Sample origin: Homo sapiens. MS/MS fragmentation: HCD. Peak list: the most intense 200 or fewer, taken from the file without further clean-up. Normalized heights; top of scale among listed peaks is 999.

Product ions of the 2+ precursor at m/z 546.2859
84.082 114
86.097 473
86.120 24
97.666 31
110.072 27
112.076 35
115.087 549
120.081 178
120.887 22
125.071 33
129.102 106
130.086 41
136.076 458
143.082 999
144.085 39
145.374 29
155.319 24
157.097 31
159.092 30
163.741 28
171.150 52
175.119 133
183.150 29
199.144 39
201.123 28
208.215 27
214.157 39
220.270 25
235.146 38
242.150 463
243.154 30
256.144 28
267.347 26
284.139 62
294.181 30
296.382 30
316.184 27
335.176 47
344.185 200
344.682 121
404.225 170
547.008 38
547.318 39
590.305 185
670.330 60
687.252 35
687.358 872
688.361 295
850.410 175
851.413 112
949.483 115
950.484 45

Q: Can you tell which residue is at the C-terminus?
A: R (arginine).

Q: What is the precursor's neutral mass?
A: It comes to 1090.557 Da, via (m/z − 1.00728) × 2.

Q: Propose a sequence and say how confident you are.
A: (carb)-VVYPWTQR (confident)

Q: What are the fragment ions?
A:
| m/z | ion |
|---|---|
| 115.087 | a1 |
| 136.076 | Imm-Y |
| 143.082 | b1 |
| 144.085 | b1 isotope |
| 159.092 | Imm-W |
| 175.119 | y1 |
| 214.157 | a2 |
| 242.150 | b2 |
| 243.154 | b2 isotope |
| 256.144 | internal PW-CO |
| 284.139 | internal PW |
| 335.176 | y5-H2O^2+ |
| 344.185 | y5^2+ |
| 404.225 | y3 |
| 590.305 | y4 |
| 670.330 | b5-H2O |
| 687.358 | y5 |
| 688.361 | y5 isotope |
| 949.483 | y7 |
| 950.484 | y7 isotope |

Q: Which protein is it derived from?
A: Hemoglobin subunit delta (HBD, P02042), residues 34 to 41; number of other genes with the same peptide: 4.